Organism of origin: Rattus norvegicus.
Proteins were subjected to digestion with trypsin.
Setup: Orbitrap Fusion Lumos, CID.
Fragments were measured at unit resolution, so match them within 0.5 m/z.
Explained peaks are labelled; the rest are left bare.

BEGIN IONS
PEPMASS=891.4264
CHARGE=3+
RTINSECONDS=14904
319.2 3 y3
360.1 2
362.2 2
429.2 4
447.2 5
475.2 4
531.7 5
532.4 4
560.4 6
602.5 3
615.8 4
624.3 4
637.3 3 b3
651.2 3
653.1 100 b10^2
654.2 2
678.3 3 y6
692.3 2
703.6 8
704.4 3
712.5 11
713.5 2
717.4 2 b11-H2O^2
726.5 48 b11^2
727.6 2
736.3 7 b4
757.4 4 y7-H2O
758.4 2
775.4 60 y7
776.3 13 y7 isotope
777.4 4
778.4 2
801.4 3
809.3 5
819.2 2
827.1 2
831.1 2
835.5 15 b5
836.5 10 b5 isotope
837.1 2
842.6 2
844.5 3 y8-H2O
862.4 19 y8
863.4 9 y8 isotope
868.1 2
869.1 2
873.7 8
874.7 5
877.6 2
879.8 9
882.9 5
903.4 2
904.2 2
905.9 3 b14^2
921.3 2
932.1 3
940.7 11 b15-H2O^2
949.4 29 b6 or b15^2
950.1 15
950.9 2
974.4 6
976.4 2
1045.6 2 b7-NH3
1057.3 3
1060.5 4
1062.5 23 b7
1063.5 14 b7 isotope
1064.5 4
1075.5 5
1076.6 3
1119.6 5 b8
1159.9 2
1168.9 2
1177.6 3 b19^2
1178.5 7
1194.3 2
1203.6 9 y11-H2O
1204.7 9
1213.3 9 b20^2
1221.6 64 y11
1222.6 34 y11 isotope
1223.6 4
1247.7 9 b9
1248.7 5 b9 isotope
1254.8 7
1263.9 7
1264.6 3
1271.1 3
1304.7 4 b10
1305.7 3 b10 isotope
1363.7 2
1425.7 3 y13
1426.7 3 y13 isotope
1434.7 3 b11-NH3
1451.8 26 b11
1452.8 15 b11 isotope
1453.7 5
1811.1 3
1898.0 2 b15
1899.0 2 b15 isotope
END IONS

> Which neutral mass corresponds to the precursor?
Mass (neutral) 2671.257 Da, computed as (m/z − 1.00728) × 3.

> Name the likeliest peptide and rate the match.
  (+229.16)-EYDVVNLGQGFPDFSPPDFATQ: 0.99

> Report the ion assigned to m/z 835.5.
At m/z 835.5: b5, corresponding to the first 5 residues (EYDVV), charge 1+.

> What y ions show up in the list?
y3, y6, y7, y8, y11 and y13.

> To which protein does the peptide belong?
Kynurenine--oxoglutarate transaminase 1 (Kyat1, Q08415), residues 27 to 48 (not unique: other genes encoding it, 1).

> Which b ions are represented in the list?
b3, b4, b5, b7, b8, b9, b10, b11, b14, b15, b19 and b20.